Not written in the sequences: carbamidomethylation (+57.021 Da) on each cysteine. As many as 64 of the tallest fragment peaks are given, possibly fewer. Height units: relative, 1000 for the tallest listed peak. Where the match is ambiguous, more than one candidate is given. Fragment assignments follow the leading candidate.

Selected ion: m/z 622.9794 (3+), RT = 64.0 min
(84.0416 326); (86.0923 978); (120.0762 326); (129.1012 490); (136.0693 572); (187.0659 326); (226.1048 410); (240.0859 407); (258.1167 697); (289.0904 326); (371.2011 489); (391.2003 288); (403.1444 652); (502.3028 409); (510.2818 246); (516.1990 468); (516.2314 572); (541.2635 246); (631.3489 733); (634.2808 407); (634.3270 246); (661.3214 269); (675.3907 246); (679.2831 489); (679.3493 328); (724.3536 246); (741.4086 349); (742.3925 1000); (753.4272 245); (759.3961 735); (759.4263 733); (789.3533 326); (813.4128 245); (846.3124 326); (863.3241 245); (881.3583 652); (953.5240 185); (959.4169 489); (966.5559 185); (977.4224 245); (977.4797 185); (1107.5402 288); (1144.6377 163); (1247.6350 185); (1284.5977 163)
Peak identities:
502.3028 → y4+
631.3489 → y5+
759.3961 → y6+
403.1444 → b3+
516.2314 → b4+
679.2831 → b5+
881.3583 → b7+
1107.5402 → b9+
129.1012 → y1-H2O+
741.4086 → y6-H2O+
742.3925 → y6-NH3+
371.2011 → y6-H2O++
977.4224 → b8-NH3+
391.2003 → internal-NLY
What it could be:
1) CQNLYSDLIQEIQNK with an M+1 precursor - very likely, 90%
Chemical formula: C79H128N22O28S
Calculated mass: 1864.8989 Da
Explained intensity: 41%
Order not fixed by the main ion series: C1-N3, S6-D7, I12-K15

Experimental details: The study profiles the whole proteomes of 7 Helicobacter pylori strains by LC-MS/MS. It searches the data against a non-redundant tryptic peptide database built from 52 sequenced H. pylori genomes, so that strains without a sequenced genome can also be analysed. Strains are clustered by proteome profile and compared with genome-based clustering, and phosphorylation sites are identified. The sample: organism: Helicobacter pylori. Digestion was done with trypsin.